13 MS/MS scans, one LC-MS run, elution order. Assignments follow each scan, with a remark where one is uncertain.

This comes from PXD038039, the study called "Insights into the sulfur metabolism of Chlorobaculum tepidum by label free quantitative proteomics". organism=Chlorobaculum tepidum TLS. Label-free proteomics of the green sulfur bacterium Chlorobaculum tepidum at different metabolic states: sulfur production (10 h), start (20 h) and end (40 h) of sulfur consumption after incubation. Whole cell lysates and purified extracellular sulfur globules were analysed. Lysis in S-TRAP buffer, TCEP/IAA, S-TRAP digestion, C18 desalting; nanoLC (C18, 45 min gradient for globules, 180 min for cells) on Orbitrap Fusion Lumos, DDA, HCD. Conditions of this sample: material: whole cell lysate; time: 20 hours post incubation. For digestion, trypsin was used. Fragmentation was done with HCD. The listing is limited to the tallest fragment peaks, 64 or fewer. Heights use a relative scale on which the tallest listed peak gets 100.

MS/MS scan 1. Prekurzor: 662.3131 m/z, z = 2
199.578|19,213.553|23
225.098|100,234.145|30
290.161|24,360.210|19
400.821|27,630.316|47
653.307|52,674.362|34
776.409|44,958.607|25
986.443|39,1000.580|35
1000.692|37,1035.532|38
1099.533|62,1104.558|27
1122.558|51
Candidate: HSLSVSSSM[Oxidation]SASK 90%
Modified residues: oxidation on M9 | Molecular formula: C52H90N16O22S | Mass error: -1.5 ppm | Observed mass: 1322.612 Da
Labelled peaks:
225.098,b2+
234.145,y2+
630.316,precursor-CH4SO++
653.307,precursor-H2O++
986.443,y10+
1035.532,y11-CH4SO+
1099.533,y11+
1122.558,y12-CH4SO+

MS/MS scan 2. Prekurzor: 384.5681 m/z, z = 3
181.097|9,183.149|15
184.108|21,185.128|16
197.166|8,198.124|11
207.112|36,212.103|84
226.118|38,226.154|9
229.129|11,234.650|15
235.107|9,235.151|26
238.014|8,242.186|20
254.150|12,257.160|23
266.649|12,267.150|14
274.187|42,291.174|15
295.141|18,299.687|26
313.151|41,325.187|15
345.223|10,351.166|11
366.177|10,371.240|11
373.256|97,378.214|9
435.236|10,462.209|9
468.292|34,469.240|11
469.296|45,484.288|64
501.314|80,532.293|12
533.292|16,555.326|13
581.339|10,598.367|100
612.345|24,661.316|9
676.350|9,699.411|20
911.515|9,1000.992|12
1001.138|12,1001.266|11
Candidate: LKPNTPQVVR 99%
Modified residues: none | Molecular formula: C51H90N16O14 | Mass error: +0.2 ppm | Observed mass: 1150.682 Da
Labelled peaks:
184.108,internal PN-CO
198.124,internal PQ-CO
212.103,internal PN
226.118,internal PQ
226.154,internal KP
242.186,b2+
257.160,y2-NH3+
274.187,y2+
291.174,y5-NH3++
295.141,internal PNT-H2O
299.687,y5++
313.151,internal PNT
325.187,internal PQV
373.256,y3+
484.288,y4-NH3+
501.314,y4+
581.339,y5-NH3+
598.367,y5+
699.411,y6+

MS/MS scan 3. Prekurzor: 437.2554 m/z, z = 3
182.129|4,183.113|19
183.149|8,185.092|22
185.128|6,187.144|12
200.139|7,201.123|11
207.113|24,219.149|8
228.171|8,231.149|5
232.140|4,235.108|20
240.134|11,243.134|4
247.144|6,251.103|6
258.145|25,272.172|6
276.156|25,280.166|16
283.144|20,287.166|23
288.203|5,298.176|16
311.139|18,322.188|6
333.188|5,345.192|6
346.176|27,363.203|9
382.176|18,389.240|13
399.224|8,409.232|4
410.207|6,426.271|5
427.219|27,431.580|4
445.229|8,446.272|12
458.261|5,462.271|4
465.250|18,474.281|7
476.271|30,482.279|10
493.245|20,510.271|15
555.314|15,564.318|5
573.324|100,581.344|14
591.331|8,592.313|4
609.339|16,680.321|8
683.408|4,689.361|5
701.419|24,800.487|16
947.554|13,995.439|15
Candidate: KAYFVKPSIEK 99%
Modified residues: none | Molecular formula: C63H100N14O16 | Mass error: +0.2 ppm | Observed mass: 1308.744 Da
Labelled peaks:
182.129,b2-H2O+
183.113,b2-NH3+
185.092,internal PS
200.139,b2+
201.123,internal SI
207.113,internal AY-CO
219.149,internal FV-CO
228.171,internal VK
235.108,internal AY
243.134,internal IE
247.144,internal FV
258.145,y2-H2O+
276.156,y2+
280.166,internal PSI-H2O
283.144,internal YF-CO
287.166,y5++
298.176,internal PSI
311.139,internal YF
345.192,b3-H2O+
346.176,b3-NH3+
363.203,b3+
382.176,internal AYF
389.240,y3+
409.232,b7-NH3++
410.207,internal YFV
426.271,internal KPSI
427.219,internal PSIE
431.580,precursor-NH3+++
458.261,y4-H2O+
474.281,y8++
476.271,y4+
482.279,a4+
493.245,b4-NH3+
510.271,b4+
555.314,y5-H2O+
573.324,y5+
581.344,a5+
591.331,y10++
592.313,b5-NH3+
609.339,b5+
683.408,y6-H2O+
701.419,y6+
800.487,y7+
947.554,y8+

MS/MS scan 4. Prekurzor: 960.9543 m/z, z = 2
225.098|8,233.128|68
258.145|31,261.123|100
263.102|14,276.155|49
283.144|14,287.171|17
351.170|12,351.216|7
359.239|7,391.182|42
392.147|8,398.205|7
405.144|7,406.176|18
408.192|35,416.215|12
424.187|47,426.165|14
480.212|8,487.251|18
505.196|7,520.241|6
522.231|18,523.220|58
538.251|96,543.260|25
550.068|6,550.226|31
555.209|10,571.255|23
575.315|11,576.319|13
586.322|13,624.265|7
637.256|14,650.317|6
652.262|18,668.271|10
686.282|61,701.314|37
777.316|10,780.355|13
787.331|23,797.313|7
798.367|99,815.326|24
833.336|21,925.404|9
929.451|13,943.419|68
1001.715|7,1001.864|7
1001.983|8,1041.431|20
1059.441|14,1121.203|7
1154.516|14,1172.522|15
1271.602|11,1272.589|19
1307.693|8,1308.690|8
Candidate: [Gln->pyro-Glu]-QSDVHSGTYTIVVAEGM[Oxidation]K 90%
Modified residues: cyclisation to pyroglutamate on the N-terminus and oxidation on M17 | Molecular formula: C82H129N21O30S | Mass error: +0.3 ppm | Observed mass: 1919.894 Da
Labelled peaks:
287.171,y3-CH4SO+
351.170,y3+
416.215,y4-CH4SO+
480.212,y4+
487.251,y5-CH4SO+
522.231,a5+
550.226,b5+
586.322,y6-CH4SO+
637.256,b6+
650.317,y6+
777.316,b8-H2O+
1041.431,b10-H2O+
1059.441,b10+
1154.516,b11-H2O+
1172.522,b11+
1271.602,b12+
1307.693,y13-CH4SO+
1308.690,y13-CH4SO+ 13C

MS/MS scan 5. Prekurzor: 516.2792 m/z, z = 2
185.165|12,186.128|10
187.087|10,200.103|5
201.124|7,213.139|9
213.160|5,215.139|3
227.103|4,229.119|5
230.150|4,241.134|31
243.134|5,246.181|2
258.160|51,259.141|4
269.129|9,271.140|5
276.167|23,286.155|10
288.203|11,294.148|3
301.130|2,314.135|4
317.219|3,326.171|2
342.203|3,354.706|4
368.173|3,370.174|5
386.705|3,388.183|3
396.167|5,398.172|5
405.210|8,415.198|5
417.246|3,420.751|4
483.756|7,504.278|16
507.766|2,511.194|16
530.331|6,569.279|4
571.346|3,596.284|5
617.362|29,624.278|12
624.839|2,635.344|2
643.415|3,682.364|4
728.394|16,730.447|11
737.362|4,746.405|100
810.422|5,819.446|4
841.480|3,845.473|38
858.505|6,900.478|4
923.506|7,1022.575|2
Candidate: WVELVETR 99%
Modified residues: none | Molecular formula: C47H74N12O14 | Mass error: -0.9 ppm | Observed mass: 1030.544 Da
Labelled peaks:
185.165,internal LV-CO
201.124,internal VE-CO
213.160,internal LV
215.139,internal EL-CO
229.119,internal VE
243.134,internal EL
258.160,a2+
259.141,y2-NH3+
276.167,y2+
286.155,b2+
342.203,internal VEL
388.183,y3-NH3+
405.210,y3+
415.198,b3+
504.278,y4+
507.766,precursor-NH3++
617.362,y5+
728.394,y6-H2O+
746.405,y6+
845.473,y7+
Probably co-isolated: TAQSILELR (2+), giving y2+ 288.203, y3+ 417.246, y4+ 530.331, y5+ 643.415, y6+ 730.447, y7+ 858.505

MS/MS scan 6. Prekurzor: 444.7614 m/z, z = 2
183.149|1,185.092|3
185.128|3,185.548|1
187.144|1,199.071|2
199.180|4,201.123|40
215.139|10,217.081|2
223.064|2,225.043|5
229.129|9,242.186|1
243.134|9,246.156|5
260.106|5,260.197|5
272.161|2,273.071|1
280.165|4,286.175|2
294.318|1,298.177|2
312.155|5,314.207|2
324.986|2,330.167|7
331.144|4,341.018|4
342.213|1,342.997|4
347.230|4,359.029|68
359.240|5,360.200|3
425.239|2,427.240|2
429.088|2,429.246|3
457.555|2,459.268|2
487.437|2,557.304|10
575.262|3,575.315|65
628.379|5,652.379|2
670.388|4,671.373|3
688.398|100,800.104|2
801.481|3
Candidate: SLLESIAR 99%
Modified residues: none | Molecular formula: C38H69N11O13 | Mass error: +0.7 ppm | Observed mass: 887.508 Da
Labelled peaks:
185.128,internal IA
199.071,internal ES-H2O
201.123,b2+
215.139,internal LE-CO
217.081,internal ES
229.129,y2-NH3+
243.134,internal LE
246.156,y2+
272.161,internal SIA
312.155,internal LES-H2O
314.207,b3+
330.167,internal LES
342.213,y3-NH3+
359.240,y3+
425.239,b4-H2O+
429.246,y4-NH3+
557.304,y5-H2O+
575.315,y5+
670.388,y6-H2O+
671.373,y6-NH3+
688.398,y6+
801.481,y7+

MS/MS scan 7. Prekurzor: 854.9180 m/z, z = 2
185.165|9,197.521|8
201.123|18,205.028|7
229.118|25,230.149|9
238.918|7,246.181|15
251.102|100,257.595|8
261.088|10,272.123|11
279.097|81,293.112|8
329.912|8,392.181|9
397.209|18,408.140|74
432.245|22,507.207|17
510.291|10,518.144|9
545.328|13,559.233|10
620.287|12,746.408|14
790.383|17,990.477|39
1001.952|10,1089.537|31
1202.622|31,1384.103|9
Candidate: DYEVLVDESNLGEVK 99%
Modified residues: none | Molecular formula: C74H117N17O29 | Mass error: +0.7 ppm | Observed mass: 1707.821 Da
Labelled peaks:
201.123,internal EV-CO
229.118,internal EV
246.181,y2+
251.102,a2+
261.088,b2-H2O+
279.097,b2+
293.112,internal YE
392.181,internal YEV
408.140,b3+
432.245,y4+
507.207,b4+
545.328,y5+
620.287,b5+
746.408,y7+
990.477,y9+
1089.537,y10+
1202.622,y11+

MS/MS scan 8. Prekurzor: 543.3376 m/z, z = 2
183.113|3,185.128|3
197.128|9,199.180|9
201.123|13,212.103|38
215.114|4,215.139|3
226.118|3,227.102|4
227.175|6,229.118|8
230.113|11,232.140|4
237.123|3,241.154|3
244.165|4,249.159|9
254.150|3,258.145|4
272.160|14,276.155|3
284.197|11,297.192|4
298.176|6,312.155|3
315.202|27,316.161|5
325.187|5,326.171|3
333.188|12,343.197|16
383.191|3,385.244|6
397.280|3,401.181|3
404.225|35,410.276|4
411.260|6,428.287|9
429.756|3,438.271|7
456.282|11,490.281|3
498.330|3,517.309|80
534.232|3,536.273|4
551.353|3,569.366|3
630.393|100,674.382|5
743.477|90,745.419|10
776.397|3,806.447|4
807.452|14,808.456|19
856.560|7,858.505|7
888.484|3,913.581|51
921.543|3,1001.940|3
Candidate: ATGLLILATGR 99%
Modified residues: none | Molecular formula: C48H88N14O14 | Mass error: +0.2 ppm | Observed mass: 1084.661 Da
Labelled peaks:
185.128,internal LA
199.180,internal LL-CO
212.103,b3-H2O+
215.114,y2-NH3+
227.175,internal LL
230.113,b3+
232.140,y2+
254.150,internal TGL-H2O
272.160,internal TGL
284.197,internal GLL
315.202,a4+
316.161,y3-NH3+
325.187,b4-H2O+
333.188,y3+
343.197,b4+
385.244,internal TGLL
397.280,internal GLLI
404.225,y4+
428.287,a5+
438.271,b5-H2O+
456.282,b5+
517.309,y5+
551.353,b6-H2O+
569.366,b6+
630.393,y6+
743.477,y7+
856.560,y8+
913.581,y9+

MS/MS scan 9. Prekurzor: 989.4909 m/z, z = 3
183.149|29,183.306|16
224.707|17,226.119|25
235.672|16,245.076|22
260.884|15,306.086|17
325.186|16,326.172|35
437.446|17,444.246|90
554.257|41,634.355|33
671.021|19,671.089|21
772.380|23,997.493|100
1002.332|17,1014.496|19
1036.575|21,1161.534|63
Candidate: TGGPPVPHAEAM[Oxidation]PLDELGALPQVNDPAEK 60%
Observed mass: 2965.451 Da
Labelled peaks:
226.119,internal PQ
245.076,internal DE
325.186,internal PQV
326.172,internal PLD
444.246,y4+
554.257,internal PQVND
772.380,y7+
997.493,y9+
1014.496,b11+
1161.534,b12+

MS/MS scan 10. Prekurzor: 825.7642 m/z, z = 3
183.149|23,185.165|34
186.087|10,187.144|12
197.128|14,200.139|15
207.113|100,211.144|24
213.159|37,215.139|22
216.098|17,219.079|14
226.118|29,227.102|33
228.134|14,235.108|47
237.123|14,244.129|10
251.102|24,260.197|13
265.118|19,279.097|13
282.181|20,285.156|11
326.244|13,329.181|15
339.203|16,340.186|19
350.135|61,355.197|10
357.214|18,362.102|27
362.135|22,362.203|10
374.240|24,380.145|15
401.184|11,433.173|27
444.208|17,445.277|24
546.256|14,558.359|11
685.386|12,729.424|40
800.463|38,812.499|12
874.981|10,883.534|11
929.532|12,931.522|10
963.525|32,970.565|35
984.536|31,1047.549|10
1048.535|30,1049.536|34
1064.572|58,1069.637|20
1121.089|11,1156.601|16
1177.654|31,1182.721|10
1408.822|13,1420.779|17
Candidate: YADYTITNLDKLTYAGNLANLK 99%
Modified residues: none | Molecular formula: C112H175N27O36 | Mass error: +0.6 ppm | Observed mass: 2474.271 Da
Labelled peaks:
186.087,internal AN
187.144,internal TI-CO
197.128,internal TI-H2O
200.139,internal NL-CO
207.113,a2+
215.139,internal TI
216.098,internal TN
228.134,internal NL
235.108,b2+
237.123,internal YT-CO
244.129,internal DK
251.102,internal DY-CO
260.197,y2+
265.118,internal YT
279.097,internal DY
285.156,internal GNL
329.181,internal ITN
350.135,b3+
357.214,y3-NH3+
362.135,internal DYT-H2O
374.240,y3+
380.145,internal DYT
444.208,internal TNLD
445.277,y4+
558.359,y5+
729.424,y7+
800.463,y8+
874.981,y16++
931.522,y17++
963.525,y9+
1047.549,y10-NH3+
1064.572,y10+
1121.089,y20++
1156.601,y21++
1177.654,y11+
1420.779,y13+

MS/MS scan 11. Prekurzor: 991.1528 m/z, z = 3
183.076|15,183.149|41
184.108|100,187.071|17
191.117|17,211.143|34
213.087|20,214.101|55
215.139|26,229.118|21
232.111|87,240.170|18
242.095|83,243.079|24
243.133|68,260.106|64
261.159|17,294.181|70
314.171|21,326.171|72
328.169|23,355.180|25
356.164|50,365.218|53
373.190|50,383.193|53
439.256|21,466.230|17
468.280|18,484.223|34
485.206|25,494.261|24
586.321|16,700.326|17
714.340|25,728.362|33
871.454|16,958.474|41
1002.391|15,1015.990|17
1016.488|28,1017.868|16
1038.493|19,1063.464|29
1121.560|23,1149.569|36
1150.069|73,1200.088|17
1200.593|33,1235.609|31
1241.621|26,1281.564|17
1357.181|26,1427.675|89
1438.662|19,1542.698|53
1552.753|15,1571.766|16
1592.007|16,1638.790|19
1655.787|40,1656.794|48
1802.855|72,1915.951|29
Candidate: QMLEATGPIDLFLDGEERLDAYEAFK 99%
Modified residues: none | Molecular formula: C133H203N31O44S | Mass error: +1.5 ppm | Observed mass: 2970.437 Da
Labelled peaks:
183.149,internal PI-CO
187.071,internal GE
211.143,internal PI
215.139,internal LE-CO
229.118,internal ID
232.111,a2+
242.095,b2-H2O+
243.079,b2-NH3+
243.133,internal LE
260.106,b2+
261.159,internal LF
294.181,y2+
314.171,internal LEA
326.171,internal PID
355.180,b3-H2O+
356.164,b3-NH3+
365.218,y3+
373.190,b3+
383.193,internal GPID
439.256,internal PIDL
484.223,b4-H2O+
485.206,b4-NH3+
494.261,y4+
586.321,internal PIDLF
714.340,y12++
728.362,y6+
958.474,y16++
1015.990,y17++
1016.488,y17++ 13C
1038.493,b10-H2O+
1149.569,y20++
1150.069,y20++ 13C
1200.088,y21++
1200.593,y21++ 13C
1235.609,y22++
1241.621,y10+
1427.675,y12+
1542.698,y13+
1655.787,y14+
1656.794,y14+ 13C
1802.855,y15+
1915.951,y16+

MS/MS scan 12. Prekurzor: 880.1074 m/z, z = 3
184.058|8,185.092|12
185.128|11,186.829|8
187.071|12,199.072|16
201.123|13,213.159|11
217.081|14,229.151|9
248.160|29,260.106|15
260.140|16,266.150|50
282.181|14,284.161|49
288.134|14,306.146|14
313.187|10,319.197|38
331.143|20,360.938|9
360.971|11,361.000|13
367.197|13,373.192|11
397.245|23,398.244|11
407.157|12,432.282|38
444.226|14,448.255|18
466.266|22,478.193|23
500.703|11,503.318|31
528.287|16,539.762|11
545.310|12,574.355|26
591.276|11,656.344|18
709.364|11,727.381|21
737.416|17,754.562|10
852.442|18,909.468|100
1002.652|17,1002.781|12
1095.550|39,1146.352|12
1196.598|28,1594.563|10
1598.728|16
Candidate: SLPSVIMQAIGESETWGDYAALATK 99%
Modified residues: none | Molecular formula: C117H184N28O39S | Mass error: +0.3 ppm | Observed mass: 2637.300 Da
Labelled peaks:
185.092,internal PS
185.128,internal AI
187.071,internal GE
199.072,internal ES-H2O
201.123,b2+
213.159,internal VI
217.081,internal ES
248.160,y2+
260.106,internal MQ
260.140,internal TW-CO
266.150,internal PSV-H2O
284.161,internal PSV
288.134,internal TW
306.146,internal YAA
313.187,internal QAI
319.197,y3+
331.143,internal MQA
367.197,b4-H2O+
373.192,internal IMQ
397.245,internal LPSV
407.157,internal GDYA
432.282,y4+
444.226,internal IMQA
466.266,b5-H2O+
503.318,y5+
528.287,internal PSVIM
539.762,y10-NH3++
574.355,y6+
656.344,internal PSVIMQ
737.416,y7+
852.442,y8+
909.468,y9+
1095.550,y10+
1196.598,y11+
1598.728,y15+

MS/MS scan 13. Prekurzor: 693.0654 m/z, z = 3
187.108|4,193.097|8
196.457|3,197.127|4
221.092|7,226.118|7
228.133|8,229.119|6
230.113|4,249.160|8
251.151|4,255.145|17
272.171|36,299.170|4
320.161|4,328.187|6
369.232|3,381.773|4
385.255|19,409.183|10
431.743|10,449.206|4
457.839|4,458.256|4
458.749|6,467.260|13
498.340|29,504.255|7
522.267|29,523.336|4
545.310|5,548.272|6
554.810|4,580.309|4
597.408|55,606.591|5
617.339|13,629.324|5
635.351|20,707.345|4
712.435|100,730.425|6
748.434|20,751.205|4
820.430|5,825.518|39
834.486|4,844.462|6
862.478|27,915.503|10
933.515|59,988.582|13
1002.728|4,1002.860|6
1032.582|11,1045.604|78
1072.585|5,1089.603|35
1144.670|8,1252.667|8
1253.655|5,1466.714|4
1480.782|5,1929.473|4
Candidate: EAAHILLNAVGYIDVIIPR 99%
Modified residues: none | Molecular formula: C96H157N25O26 | Mass error: +0.6 ppm | Observed mass: 2076.174 Da
Labelled peaks:
193.097,internal GY-CO
221.092,internal GY
228.133,internal LN
229.119,internal ID
251.151,internal HI
255.145,y2-NH3+
272.171,y2+
299.170,internal LNA
320.161,internal VGY
328.187,internal IDV
385.255,y3+
409.183,b4+
431.743,b8++
449.206,internal GYID
458.256,b9-H2O++
458.749,b9-NH3++
467.260,b9++
498.340,y4+
504.255,b5-H2O+
522.267,b5+
545.310,b11++
597.408,y5+
617.339,b6-H2O+
635.351,b6+
712.435,y6+
730.425,b7-H2O+
748.434,b7+
825.518,y7+
834.486,a8+
844.462,b8-H2O+
862.478,b8+
915.503,b9-H2O+
933.515,b9+
988.582,y8+
1032.582,b10+
1045.604,y9+
1072.585,b11-NH3+
1089.603,b11+
1144.670,y10+
1252.667,b12+
1480.782,b14+